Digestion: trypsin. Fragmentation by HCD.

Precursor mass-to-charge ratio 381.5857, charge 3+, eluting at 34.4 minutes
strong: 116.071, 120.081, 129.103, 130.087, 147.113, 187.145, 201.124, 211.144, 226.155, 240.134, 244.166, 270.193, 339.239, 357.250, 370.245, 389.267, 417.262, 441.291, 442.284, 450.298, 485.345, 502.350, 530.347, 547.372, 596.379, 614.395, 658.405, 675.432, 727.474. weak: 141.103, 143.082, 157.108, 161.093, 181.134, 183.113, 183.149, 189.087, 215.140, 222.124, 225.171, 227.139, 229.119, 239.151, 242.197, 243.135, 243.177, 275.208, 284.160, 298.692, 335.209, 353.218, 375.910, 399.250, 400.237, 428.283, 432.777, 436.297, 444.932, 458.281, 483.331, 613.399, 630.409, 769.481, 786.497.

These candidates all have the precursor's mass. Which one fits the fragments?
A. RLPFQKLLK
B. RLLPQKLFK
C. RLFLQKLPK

Answer: C (RLFLQKLPK).

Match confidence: 99%
Peak labels: 417.26 -> b3, 129.10 -> y1-H2O, 244.17 -> y2, 530.35 -> b4, 485.35 -> y4, 389.27 -> a3, 226.16 -> y2-H2O, 270.19 -> b2, 502.35 -> a4, 658.41 -> b5, 120.08 -> immonium F, 441.29 -> b7-H2O++, 147.11 -> y1, 596.38 -> y5-NH3, 357.25 -> y3, 130.09 -> y1-NH3, 370.25 -> internal LQK, 450.30 -> b7++, 339.24 -> y3-H2O, 211.14 -> internal LP, 183.15 -> internal LP-CO, 630.41 -> a5, 375.91 -> precursor-NH3+++, 786.50 -> b6, 613.40 -> y5, 242.20 -> a2, 298.69 -> y5-NH3++, 399.25 -> b3-H2O, 227.14 -> y2-NH3, 769.48 -> b6-NH3, 400.24 -> b3-NH3, 483.33 -> internal LQKL, 243.18 -> y4++